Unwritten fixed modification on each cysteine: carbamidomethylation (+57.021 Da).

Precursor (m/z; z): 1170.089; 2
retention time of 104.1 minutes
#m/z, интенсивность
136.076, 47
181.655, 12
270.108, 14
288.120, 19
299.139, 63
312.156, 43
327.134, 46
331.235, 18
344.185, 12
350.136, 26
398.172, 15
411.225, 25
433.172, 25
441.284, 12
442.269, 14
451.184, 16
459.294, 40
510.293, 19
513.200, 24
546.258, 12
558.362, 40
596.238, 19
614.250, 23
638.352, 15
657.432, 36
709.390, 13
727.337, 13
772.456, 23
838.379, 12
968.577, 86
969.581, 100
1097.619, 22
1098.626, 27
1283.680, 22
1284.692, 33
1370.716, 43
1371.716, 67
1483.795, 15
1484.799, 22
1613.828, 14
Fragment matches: 331.24 = y3, 459.29 = y4, 558.36 = y5, 657.43 = y6, 772.46 = y7, 968.58 = y9, 1097.62 = y10, 1283.68 = y12, 1370.72 = y13, 1483.80 = y14, 327.13 = b2, 398.17 = b3, 513.20 = b4, 614.25 = b5, 727.34 = b6, 441.28 = y4-18, 442.27 = y4-17, 596.24 = b5-18, 299.14 = a2, 270.11 = int(ADT-18), 288.12 = int(ADT), 312.16 = int(PVD), 344.19 = int(TIE), 350.14 = int(YAD), 411.23 = int(PVDV), 451.18 = int(YADT), 510.29 = int(PVDVV), 638.35 = int(PVDVVQ), 136.08 = Imm-Y, 969.58 = y9 iso1, 1098.63 = y10 iso1, 1284.69 = y12 iso1, 1371.72 = y13 iso1, 1484.80 = y14 iso1
Assignment: YYADTIELSDAEPVDVVQALK - confident, 99%
Modifications: none; Calculated mass: 2338.1580 Da; Cleavages seen: 15 of 20; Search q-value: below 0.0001; Organism: Mycobacterium tuberculosis; Residues whose order the peaks leave open: D10-A11, P13-V14, A19-K21

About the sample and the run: The sample under study is from Mycobacterium tuberculosis H37Rv. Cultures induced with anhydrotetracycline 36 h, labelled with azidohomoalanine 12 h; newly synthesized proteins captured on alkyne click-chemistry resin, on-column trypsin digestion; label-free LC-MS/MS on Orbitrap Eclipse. Protease: trypsin. Acquisition instrument: Orbitrap Eclipse.